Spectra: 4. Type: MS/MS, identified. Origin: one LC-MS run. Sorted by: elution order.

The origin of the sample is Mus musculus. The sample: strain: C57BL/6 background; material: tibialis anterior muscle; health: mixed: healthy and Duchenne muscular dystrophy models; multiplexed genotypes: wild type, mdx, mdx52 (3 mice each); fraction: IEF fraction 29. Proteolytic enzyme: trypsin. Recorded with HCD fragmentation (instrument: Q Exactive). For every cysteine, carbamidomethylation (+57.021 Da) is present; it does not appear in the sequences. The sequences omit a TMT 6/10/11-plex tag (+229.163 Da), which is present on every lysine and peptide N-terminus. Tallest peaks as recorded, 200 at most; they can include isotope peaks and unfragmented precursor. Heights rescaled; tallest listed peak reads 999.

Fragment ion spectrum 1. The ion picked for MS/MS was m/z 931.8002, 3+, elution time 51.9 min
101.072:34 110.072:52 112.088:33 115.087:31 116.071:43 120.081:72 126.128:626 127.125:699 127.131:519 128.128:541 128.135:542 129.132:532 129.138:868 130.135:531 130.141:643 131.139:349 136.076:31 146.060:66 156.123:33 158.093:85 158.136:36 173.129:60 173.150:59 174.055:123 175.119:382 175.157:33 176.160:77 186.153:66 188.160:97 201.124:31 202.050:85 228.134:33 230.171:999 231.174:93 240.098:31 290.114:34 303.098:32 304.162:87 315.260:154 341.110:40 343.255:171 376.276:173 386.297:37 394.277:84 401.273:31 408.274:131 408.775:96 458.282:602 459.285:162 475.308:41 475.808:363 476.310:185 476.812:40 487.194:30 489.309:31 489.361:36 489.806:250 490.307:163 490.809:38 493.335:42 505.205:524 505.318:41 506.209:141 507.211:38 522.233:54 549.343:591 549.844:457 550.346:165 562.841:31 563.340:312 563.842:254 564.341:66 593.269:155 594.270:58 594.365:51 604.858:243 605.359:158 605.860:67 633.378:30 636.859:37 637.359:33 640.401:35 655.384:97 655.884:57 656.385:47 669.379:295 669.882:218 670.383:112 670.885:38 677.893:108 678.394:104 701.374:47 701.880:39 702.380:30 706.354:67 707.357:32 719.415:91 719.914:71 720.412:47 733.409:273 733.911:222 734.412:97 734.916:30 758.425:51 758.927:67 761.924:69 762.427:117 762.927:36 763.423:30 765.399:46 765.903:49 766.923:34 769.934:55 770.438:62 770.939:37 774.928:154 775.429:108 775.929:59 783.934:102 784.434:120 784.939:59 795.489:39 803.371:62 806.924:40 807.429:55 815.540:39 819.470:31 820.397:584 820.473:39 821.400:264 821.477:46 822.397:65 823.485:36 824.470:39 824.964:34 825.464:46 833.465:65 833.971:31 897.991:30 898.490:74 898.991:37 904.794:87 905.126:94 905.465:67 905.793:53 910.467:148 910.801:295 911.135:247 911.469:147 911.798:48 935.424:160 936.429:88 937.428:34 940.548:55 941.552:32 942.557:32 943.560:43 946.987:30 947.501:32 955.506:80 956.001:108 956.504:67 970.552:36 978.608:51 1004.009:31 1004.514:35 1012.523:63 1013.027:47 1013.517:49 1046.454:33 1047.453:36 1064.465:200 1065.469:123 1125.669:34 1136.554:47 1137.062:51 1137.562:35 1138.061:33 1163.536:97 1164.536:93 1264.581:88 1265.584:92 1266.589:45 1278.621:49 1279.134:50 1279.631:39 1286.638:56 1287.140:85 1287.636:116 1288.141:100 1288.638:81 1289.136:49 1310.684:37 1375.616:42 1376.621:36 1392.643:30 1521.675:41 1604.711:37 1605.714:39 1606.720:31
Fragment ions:
- immonium Q, 101.072
- immonium R-NH3, 112.088
- immonium F, 120.081
- reporter ion, 126.128
- reporter ion, 127.125
- reporter ion, 127.131
- reporter ion, 128.128
- reporter ion, 128.135
- reporter ion, 129.132
- reporter ion, 129.138
- reporter ion, 130.135
- reporter ion, 130.141
- reporter ion, 131.139
- immonium Y, 136.076
- y1-NH3, 158.093
- y1, 175.119
- tag ion, 230.171
- tag ion M+1, 231.174
- y2, 304.162
- a1, 315.260
- b1, 343.255
- b3++, 408.274
- b3++ M+1, 408.775
- b2, 458.282
- b2 M+1, 459.285
- b4++, 489.806
- b4++ M+1, 490.307
- b4++ M+2, 490.809
- y3-NH3, 505.205
- y3-NH3 M+1, 506.209
- y3-NH3 M+2, 507.211
- y3, 522.233
- b5++, 563.340
- b5++ M+1, 563.842
- b5++ M+2, 564.341
- y4, 593.269
- y4 M+1, 594.270
- b6++, 636.859
- b6++ M+1, 637.359
- b7++, 701.374
- b7++ M+1, 701.880
- b7++ M+2, 702.380
- y5, 706.354
- y5 M+1, 707.357
- y6-NH3, 803.371
- b9-H2O++, 806.924
- b9-H2O++ M+1, 807.429
- b3, 815.540
- y6, 820.397
- y6 M+1, 821.400
- y6 M+2, 822.397
- p-CH4SO+++, 910.467
- p-CH4SO+++ M+1, 910.801
- p-CH4SO+++ M+2, 911.135
- p-CH4SO+++ M+3, 911.469
- y7, 935.424
- y7 M+1, 936.429
- y7 M+2, 937.428
- b4, 978.608
- y8-H2O, 1046.454
- y8-H2O M+1, 1047.453
- y8, 1064.465
- y8 M+1, 1065.469
- b5, 1125.669
- y9, 1163.536
- y9 M+1, 1164.536
- y10, 1264.581
- y10 M+1, 1265.584
- y10 M+2, 1266.589
- y11-NH3, 1375.616
- y11-NH3 M+1, 1376.621
- y11, 1392.643
- y12, 1521.675
- y13-CH4SO, 1604.711
- y13-CH4SO M+1, 1605.714
- y13-CH4SO M+2, 1606.720
Peptide matches: {"LDKYFM[Oxidation]EQTVEDNLAW[Dioxidation]ER": "very likely"}
Molecular formula: C118[13C]8H191N27[15N]2O40S
Intensity explained: 60%
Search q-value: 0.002
From protein: Myomesin 2 (Myom2, Q14BI5)
Position in protein: 126-143
Residues the ladder does not order: none

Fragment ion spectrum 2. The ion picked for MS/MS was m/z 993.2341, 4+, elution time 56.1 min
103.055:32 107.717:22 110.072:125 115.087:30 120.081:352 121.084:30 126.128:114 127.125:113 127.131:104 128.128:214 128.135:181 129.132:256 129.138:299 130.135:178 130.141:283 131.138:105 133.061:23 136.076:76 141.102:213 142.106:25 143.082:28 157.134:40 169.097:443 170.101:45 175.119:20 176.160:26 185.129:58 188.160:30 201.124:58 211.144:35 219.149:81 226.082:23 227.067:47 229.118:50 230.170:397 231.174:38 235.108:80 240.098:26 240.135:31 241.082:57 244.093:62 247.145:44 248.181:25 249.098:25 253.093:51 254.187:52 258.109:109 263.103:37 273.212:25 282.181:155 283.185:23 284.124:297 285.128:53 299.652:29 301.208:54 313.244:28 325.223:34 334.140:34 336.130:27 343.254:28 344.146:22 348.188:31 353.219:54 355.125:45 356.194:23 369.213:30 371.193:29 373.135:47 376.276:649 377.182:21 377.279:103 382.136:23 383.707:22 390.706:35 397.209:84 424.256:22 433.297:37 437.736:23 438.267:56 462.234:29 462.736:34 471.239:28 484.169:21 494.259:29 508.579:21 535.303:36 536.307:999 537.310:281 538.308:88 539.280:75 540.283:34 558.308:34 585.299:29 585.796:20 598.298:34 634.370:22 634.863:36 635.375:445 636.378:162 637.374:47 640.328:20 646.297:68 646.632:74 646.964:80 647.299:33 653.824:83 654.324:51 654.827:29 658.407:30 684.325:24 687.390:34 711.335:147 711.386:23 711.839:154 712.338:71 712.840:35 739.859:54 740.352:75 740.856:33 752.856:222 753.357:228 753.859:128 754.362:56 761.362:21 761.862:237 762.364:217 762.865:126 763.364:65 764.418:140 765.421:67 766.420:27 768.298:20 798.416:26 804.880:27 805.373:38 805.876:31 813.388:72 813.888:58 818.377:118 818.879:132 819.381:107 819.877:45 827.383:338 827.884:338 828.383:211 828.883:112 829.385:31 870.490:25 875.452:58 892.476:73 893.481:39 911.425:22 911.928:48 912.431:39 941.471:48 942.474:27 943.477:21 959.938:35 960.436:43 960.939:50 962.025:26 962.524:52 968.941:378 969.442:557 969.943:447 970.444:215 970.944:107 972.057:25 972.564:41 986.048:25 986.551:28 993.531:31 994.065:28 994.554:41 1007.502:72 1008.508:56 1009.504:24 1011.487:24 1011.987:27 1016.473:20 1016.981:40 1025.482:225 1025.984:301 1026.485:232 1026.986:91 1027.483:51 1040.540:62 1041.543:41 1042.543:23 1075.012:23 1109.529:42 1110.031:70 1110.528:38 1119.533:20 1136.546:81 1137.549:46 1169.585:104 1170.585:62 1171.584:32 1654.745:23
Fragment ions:
- immonium H, 110.072
- int. AA-CO, 115.087
- immonium F, 120.081
- immonium F M+1, 121.084
- reporter ion, 126.128
- reporter ion, 127.125
- reporter ion, 127.131
- reporter ion, 128.128
- reporter ion, 128.135
- reporter ion, 129.132
- reporter ion, 129.138
- reporter ion, 130.135
- reporter ion, 130.141
- reporter ion, 131.138
- int. PA-CO, 141.102
- int. PA-CO M+1, 142.106
- int. AA, 143.082
- int. AI-CO, 157.134
- int. PA, 169.097
- int. PA M+1, 170.101
- int. AI, 185.129
- int. LS, 201.124
- int. LP, 211.144
- int. FV-CO, 219.149
- int. VE, 229.118
- tag ion, 230.170
- tag ion M+1, 231.174
- int. DF-CO, 235.108
- int. QE-H2O, 240.098
- int. DQ, 244.093
- int. FV, 247.145
- int. HD, 253.093
- int. QE, 258.109
- int. DF, 263.103
- a1, 273.212
- int. LPA, 282.181
- int. LPA M+1, 283.185
- int. PAD, 284.124
- int. PAD M+1, 285.128
- b3++, 299.652
- b1, 301.208
- int. ADF, 334.140
- int. VED, 344.146
- int. PAIA, 353.219
- int. EDQ-H2O, 355.125
- b4++, 356.194
- int. IAAD, 371.193
- int. EDQ, 373.135
- y1, 376.276
- y1 M+1, 377.279
- int. EHD, 382.136
- b5-H2O++, 390.706
- int. PADL, 397.209
- int. PAIAA, 424.256
- y5-H2O++, 437.736
- b2, 438.267
- b6-H2O++, 462.234
- b6++, 471.239
- int. PADLP, 494.259
- y2, 536.307
- y2 M+1, 537.310
- int. PAIAAD, 539.280
- int. PAIAAD M+1, 540.283
- b8++, 585.299
- b8++ M+1, 585.796
- b3, 598.298
- y3, 635.375
- y3 M+1, 636.378
- b15+++, 646.297
- b15+++ M+1, 646.632
- b15+++ M+2, 646.964
- b15+++ M+3, 647.299
- b9++, 653.824
- b9++ M+1, 654.324
- b9++ M+2, 654.827
- b10++, 711.335
- b4, 711.386
- b10++ M+1, 711.839
- b10++ M+2, 712.338
- b10++ M+3, 712.840
- y10-H2O++, 740.352
- y10-H2O++ M+1, 740.856
- b11-H2O++, 752.856
- b11-H2O++ M+1, 753.357
- b11-H2O++ M+2, 753.859
- b11-H2O++ M+3, 754.362
- b11++, 761.862
- b11++ M+1, 762.364
- b11++ M+2, 762.865
- b11++ M+3, 763.364
- y4, 764.418
- y4 M+1, 765.421
- y4 M+2, 766.420
- b5, 798.416
- b12-H2O++, 818.377
- b12-H2O++ M+1, 818.879
- b12-H2O++ M+2, 819.381
- b12-H2O++ M+3, 819.877
- b12++, 827.383
- b12++ M+1, 827.884
- b12++ M+2, 828.383
- b12++ M+3, 828.883
- y5-NH3, 875.452
- y5, 892.476
- y5 M+1, 893.481
- b14++, 911.425
- b14++ M+1, 911.928
- b14++ M+2, 912.431
- b6, 941.471
- b6 M+1, 942.474
- b6 M+2, 943.477
- b15-H2O++, 959.938
- b15-H2O++ M+1, 960.436
- b15-H2O++ M+2, 960.939
- b15++, 968.941
- b15++ M+1, 969.442
- b15++ M+2, 969.943
- b15++ M+3, 970.444
- y6, 1007.502
- y6 M+1, 1008.508
- y6 M+2, 1009.504
- b16-H2O++, 1016.473
- b16-H2O++ M+1, 1016.981
- b16++, 1025.482
- b16++ M+1, 1025.984
- b16++ M+2, 1026.485
- b16++ M+3, 1026.986
- b7, 1040.540
- b7 M+1, 1041.543
- b7 M+2, 1042.543
- b18++, 1109.529
- b18++ M+1, 1110.031
- b18++ M+2, 1110.528
- y7, 1136.546
- y7 M+1, 1137.549
- b8, 1169.585
- b8 M+1, 1170.585
- b8 M+2, 1171.584
Peptide matches: {"AHCLSE[Methyl]VEHDTMPADLPAIAADFVEDQEVCK": "very likely"}
Molecular formula: C165[13C]8H271N41[15N]2O57S3
Intensity explained: 88%
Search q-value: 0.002
From protein: Albumin (Alb, P07724)
Position in protein: 311-341
Residues the ladder does not order: P13-A14, P17-A18, I19-V24

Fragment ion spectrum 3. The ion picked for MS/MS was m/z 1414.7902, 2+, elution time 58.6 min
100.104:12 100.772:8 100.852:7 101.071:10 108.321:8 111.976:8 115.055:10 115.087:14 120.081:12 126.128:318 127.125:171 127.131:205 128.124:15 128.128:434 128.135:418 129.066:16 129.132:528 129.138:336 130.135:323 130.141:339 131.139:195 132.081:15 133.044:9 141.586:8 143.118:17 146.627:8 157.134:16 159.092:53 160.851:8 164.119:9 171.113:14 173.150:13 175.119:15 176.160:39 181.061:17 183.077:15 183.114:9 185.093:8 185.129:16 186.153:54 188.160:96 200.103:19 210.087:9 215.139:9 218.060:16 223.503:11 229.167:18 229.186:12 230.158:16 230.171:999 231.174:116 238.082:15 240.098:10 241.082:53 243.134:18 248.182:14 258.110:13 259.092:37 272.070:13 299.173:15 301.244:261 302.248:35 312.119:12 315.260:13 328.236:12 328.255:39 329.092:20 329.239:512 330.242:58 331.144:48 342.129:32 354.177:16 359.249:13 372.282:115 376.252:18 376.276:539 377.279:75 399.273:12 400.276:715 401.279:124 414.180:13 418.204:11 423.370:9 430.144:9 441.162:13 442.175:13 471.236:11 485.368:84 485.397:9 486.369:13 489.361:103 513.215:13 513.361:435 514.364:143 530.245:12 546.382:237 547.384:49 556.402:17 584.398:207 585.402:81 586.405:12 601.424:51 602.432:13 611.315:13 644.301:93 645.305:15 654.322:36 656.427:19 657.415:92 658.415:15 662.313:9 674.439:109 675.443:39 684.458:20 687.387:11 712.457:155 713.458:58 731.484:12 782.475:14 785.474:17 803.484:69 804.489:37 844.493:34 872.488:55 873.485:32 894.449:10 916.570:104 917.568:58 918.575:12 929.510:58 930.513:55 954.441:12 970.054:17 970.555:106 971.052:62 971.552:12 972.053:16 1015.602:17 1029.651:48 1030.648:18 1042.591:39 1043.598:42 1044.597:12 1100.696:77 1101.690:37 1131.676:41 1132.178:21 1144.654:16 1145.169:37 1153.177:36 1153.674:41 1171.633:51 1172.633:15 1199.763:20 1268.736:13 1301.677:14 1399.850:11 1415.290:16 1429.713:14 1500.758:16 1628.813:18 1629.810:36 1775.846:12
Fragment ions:
- immonium Q, 101.071
- reporter ion, 126.128
- reporter ion, 127.125
- reporter ion, 127.131
- reporter ion, 128.124
- reporter ion, 128.128
- reporter ion, 128.135
- reporter ion, 129.132
- reporter ion, 129.138
- reporter ion, 130.135
- reporter ion, 130.141
- reporter ion, 131.139
- immonium C(cam), 133.044
- int. GL-CO, 143.118
- int. AL-CO, 157.134
- int. GL, 171.113
- int. AL, 185.129
- int. AQ, 200.103
- int. LE-CO, 215.139
- int. CG, 218.060
- tag ion, 230.171
- tag ion M+1, 231.174
- int. EQ-H2O, 240.098
- int. EE-H2O, 241.082
- int. LE, 243.134
- int. EQ, 258.110
- int. EE, 259.092
- int. AQV, 299.173
- a1, 301.244
- a1 M+1, 302.248
- b1, 329.239
- b1 M+1, 330.242
- int. CGL, 331.144
- y1-NH3, 359.249
- a2, 372.282
- y1, 376.276
- y1 M+1, 377.279
- b2, 400.276
- b2 M+1, 401.279
- a3, 485.368
- a3 M+1, 486.369
- y2, 489.361
- b3, 513.361
- b3 M+1, 514.364
- y3, 546.382
- y3 M+1, 547.384
- a4, 556.402
- b4, 584.398
- b4 M+1, 585.402
- b4 M+2, 586.405
- y4-H2O, 656.427
- y4-NH3, 657.415
- y4-NH3 M+1, 658.415
- y4, 674.439
- y4 M+1, 675.443
- a5, 684.458
- b5, 712.457
- b5 M+1, 713.458
- y5-H2O, 785.474
- y5, 803.484
- y5 M+1, 804.489
- a6, 844.493
- b6, 872.488
- b6 M+1, 873.485
- y6, 916.570
- y6 M+1, 917.568
- y6 M+2, 918.575
- b7, 929.510
- b7 M+1, 930.513
- y7, 1029.651
- y7 M+1, 1030.648
- b8, 1042.591
- b8 M+1, 1043.598
- b8 M+2, 1044.597
- y8, 1100.696
- y8 M+1, 1101.690
- b9, 1171.633
- b9 M+1, 1172.633
- y9, 1199.763
- b11, 1429.713
- b12, 1500.758
- b13, 1628.813
- b13 M+1, 1629.810
Peptide matches: {"VALAQCGLEEEAQVALLEQGIK picked at isotope +1": "near certain"}
Molecular formula: C118[13C]8H213N29[15N]2O39S
Intensity explained: 86%
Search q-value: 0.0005
From protein: Carnosine synthase 1 (Carns1, Q6ZPS2)
Position in protein: 272-293
Residues the ladder does not order: none

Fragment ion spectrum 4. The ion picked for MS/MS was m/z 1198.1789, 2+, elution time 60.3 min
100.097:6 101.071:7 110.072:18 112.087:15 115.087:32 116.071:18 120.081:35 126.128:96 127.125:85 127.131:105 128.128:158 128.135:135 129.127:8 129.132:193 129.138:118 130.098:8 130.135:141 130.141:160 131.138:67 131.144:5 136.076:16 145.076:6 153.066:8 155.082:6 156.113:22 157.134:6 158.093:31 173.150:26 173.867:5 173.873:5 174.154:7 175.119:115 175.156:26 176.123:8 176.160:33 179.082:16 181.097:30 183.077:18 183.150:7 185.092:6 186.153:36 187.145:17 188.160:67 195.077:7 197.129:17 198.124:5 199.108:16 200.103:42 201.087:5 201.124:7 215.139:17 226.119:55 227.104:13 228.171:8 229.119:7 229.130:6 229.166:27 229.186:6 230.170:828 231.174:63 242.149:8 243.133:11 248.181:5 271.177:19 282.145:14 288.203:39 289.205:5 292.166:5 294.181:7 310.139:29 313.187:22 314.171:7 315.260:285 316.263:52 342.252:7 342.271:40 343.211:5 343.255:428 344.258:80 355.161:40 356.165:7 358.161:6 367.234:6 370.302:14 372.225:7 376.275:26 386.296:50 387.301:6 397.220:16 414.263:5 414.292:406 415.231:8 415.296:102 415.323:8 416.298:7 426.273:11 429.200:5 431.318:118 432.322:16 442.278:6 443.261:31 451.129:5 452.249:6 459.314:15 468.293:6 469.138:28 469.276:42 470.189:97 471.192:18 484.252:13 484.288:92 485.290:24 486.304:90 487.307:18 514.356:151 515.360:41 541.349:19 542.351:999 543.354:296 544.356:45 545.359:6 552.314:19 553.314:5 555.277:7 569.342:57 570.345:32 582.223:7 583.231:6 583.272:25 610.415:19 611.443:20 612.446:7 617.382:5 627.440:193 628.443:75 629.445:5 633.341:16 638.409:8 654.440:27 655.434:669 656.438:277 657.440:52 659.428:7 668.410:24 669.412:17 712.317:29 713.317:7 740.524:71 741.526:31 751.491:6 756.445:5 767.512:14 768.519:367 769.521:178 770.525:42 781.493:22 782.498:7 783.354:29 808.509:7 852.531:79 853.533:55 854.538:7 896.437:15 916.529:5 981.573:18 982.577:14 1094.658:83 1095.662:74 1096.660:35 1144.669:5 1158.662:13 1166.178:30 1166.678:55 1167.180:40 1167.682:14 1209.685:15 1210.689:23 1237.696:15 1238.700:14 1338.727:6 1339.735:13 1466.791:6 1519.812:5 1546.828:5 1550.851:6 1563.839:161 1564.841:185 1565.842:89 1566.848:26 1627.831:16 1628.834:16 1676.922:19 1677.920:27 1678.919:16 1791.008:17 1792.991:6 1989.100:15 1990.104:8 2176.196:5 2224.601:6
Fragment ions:
- immonium Q, 101.071
- immonium R-NH3, 112.087
- reporter ion, 126.128
- reporter ion, 127.125
- reporter ion, 127.131
- reporter ion, 128.128
- reporter ion, 128.135
- reporter ion, 129.127
- reporter ion, 129.132
- reporter ion, 129.138
- reporter ion, 130.135
- reporter ion, 130.141
- reporter ion, 131.138
- reporter ion, 131.144
- y1-NH3, 158.093
- y1, 175.119
- y1 M+1, 176.123
- int. PT-H2O, 181.097
- int. EA-H2O, 183.077
- int. TL-CO, 187.145
- int. TL-H2O, 197.129
- int. PQ-CO, 198.124
- int. PT, 199.108
- int. AQ, 200.103
- int. EA, 201.087
- int. DL-CO, 201.124
- int. TL, 215.139
- int. PQ, 226.119
- int. DL, 229.119
- tag ion, 230.170
- tag ion M+1, 231.174
- int. QL, 242.149
- int. LE, 243.133
- y2-NH3, 271.177
- y2, 288.203
- y2 M+1, 289.205
- int. AQL, 313.187
- int. LEA, 314.171
- a1, 315.260
- a1 M+1, 316.263
- b1, 343.255
- b1 M+1, 344.258
- int. PQE, 355.161
- int. PQE M+1, 356.165
- int. EDL, 358.161
- y3-NH3, 372.225
- a2, 386.296
- a2 M+1, 387.301
- b2, 414.292
- b2 M+1, 415.296
- b2 M+2, 416.298
- int. AQLL, 426.273
- int. DLEA, 429.200
- y4-H2O, 468.293
- y4-NH3, 469.276
- int. PQED, 470.189
- int. PQED M+1, 471.192
- y4, 486.304
- y4 M+1, 487.307
- a3, 514.356
- a3 M+1, 515.360
- b3, 542.351
- b3 M+1, 543.354
- b3 M+2, 544.356
- b3 M+3, 545.359
- y5-CH4SO, 569.342
- y5-CH4SO M+1, 570.345
- int. PQEDL, 583.272
- a4, 627.440
- a4 M+1, 628.443
- a4 M+2, 629.445
- y5, 633.341
- b4-NH3, 638.409
- b4, 655.434
- b4 M+1, 656.438
- b4 M+2, 657.440
- y6-CH4SO, 668.410
- y6-CH4SO M+1, 669.412
- int. PQEDLE, 712.317
- int. PQEDLE M+1, 713.317
- a5, 740.524
- a5 M+1, 741.526
- b5-NH3, 751.491
- b5, 768.519
- b5 M+1, 769.521
- b5 M+2, 770.525
- y7-CH4SO, 781.493
- y7-CH4SO M+1, 782.498
- y8-CH4SO, 852.531
- y8-CH4SO M+1, 853.533
- y8-CH4SO M+2, 854.538
- y8, 916.529
- y9-CH4SO, 981.573
- y9-CH4SO M+1, 982.577
- y10-CH4SO, 1094.658
- y10-CH4SO M+1, 1095.662
- y10-CH4SO M+2, 1096.660
- y10, 1158.662
- p-CH4SO++, 1166.178
- p-CH4SO++ M+1, 1166.678
- p-CH4SO++ M+2, 1167.180
- p-CH4SO++ M+3, 1167.682
- y11-CH4SO, 1209.685
- b9, 1237.696
- b9 M+1, 1238.700
- y12-CH4SO, 1338.727
- y13-CH4SO, 1466.791
- b12, 1550.851
- y14-CH4SO, 1563.839
- y14-CH4SO M+1, 1564.841
- y14-CH4SO M+2, 1565.842
- y14-CH4SO M+3, 1566.848
- y14, 1627.831
- y14 M+1, 1628.834
- y15-CH4SO, 1676.922
- y15-CH4SO M+1, 1677.920
- y15-CH4SO M+2, 1678.919
- b16-H2O, 1989.100
- b16-H2O M+1, 1990.104
Peptide matches: {"IAQLLPQEDLEALVM[Oxidation]PTLR": "near certain"}
Molecular formula: C104[13C]4H184N25[15N]O32S
Intensity explained: 88%
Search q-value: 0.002
From protein: Serine/threonine-protein phosphatase 2A 65 kDa regulatory subunit A alpha isoform (Ppp2r1a, Q76MZ3)
Position in protein: 231-249
Residues the ladder does not order: P6-D9, L10-E11, L13-V14, P16-T17